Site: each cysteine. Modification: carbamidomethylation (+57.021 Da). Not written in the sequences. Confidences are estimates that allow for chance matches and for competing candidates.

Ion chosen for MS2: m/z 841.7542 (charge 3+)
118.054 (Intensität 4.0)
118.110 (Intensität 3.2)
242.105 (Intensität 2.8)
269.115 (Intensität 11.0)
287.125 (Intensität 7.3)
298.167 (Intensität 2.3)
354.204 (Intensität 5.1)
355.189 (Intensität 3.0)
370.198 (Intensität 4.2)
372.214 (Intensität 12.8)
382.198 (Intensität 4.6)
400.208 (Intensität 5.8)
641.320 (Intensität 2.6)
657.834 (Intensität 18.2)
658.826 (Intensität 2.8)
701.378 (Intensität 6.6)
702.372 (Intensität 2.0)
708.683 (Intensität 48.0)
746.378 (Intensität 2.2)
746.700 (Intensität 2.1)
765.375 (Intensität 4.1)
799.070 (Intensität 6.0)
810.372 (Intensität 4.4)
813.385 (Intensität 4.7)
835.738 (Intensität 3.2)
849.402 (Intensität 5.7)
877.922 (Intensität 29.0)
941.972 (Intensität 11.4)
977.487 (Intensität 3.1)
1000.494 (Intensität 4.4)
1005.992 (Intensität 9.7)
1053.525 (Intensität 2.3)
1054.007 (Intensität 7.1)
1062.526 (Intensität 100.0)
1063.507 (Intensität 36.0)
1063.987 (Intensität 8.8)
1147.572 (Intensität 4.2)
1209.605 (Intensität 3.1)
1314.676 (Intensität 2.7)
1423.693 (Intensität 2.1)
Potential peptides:
- GATGLP(ox)GAKGPNGDTGRP(ox)GEPGLMGAR (40%)
Neutral mass: 2522.241 Da
Assigned peaks:
- 641.320: b8
- 657.834: y13 2+
- 701.378: y7
- 799.070: y25 3+
- 813.385: y8-NH3
- 835.738: precursor-H2O 3+
- 849.402: y17 2+
- 877.922: y18 2+
- 941.972: y19 2+
- 977.487: y20 2+
- 1000.494: y10
- 1005.992: y21 2+
- 1053.525: y22-H2O 2+
- 1054.007: y22-NH3 2+
- 1062.526: y22 2+
- 1147.572: y24 2+
- 1209.605: b14
- 1314.676: y13

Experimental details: Organisms in this study: Anolis carolinensis and Pogona vitticeps. Sample conditions: material: back skin. Digestion: trypsin. Acquisition details: instrument Orbitrap Exploris 480, fragmentation HCD.